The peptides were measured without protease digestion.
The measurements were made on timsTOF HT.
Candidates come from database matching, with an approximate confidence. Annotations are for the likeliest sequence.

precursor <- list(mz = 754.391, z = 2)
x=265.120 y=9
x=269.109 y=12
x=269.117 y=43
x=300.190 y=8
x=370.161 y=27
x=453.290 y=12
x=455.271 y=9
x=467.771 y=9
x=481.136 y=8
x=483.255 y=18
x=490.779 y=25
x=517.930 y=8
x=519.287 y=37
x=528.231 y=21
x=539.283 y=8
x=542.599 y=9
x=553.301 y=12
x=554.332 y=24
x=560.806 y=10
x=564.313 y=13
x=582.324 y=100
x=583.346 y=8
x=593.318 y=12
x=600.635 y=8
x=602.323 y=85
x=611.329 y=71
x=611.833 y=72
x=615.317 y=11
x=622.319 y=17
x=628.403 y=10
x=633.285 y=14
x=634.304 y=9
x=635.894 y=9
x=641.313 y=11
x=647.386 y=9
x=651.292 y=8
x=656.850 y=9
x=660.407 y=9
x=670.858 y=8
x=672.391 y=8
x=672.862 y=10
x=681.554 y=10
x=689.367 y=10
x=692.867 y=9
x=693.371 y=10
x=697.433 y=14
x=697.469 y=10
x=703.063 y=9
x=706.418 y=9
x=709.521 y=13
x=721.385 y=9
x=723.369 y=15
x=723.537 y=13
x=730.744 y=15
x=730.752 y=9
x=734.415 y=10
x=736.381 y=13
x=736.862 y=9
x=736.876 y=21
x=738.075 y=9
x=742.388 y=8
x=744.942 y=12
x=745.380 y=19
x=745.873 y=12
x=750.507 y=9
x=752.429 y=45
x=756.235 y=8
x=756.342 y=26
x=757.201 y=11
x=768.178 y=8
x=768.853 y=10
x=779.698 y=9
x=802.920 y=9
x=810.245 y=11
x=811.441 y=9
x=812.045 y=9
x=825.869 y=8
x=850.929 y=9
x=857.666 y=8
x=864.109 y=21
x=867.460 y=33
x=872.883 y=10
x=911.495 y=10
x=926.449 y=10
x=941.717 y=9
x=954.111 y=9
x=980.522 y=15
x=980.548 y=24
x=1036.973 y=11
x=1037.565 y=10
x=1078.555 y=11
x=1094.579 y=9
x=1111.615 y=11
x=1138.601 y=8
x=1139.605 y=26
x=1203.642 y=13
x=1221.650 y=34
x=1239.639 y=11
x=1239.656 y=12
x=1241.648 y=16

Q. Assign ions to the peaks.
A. 582.32 = b6, 611.83 = b13-H2O^2 M+1, 611.33 = b13-H2O^2, 752.43 = b8, 519.29 = b11^2, 1221.65 = b13-H2O, 867.46 = b9, 370.16 = y3, 756.34 = y7, 490.78 = b10^2, 980.55 = b10, 554.33 = a6, 528.23 = y5, 745.38 = precursor-H2O^2, 483.26 = b5, 622.32 = b7-NH3, 564.31 = b6-H2O, 269.11 = y2, 745.87 = precursor-NH3^2, 553.30 = internal PAVGID, 1239.66 = b13, 641.31 = y6, 1078.56 = y11-H2O, 734.42 = b8-H2O, 693.37 = b14-H2O^2 M+1, 560.81 = b12-H2O^2, 1037.57 = b11, 926.45 = y9, 692.87 = b14-H2O^2, 1138.60 = b12

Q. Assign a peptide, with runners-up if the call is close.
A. (ac)-SKGPAVGIDLGTTYS
Reliability: 0.99

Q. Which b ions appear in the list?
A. b5, b6, b8, b9, b10, b11, b12 and b13.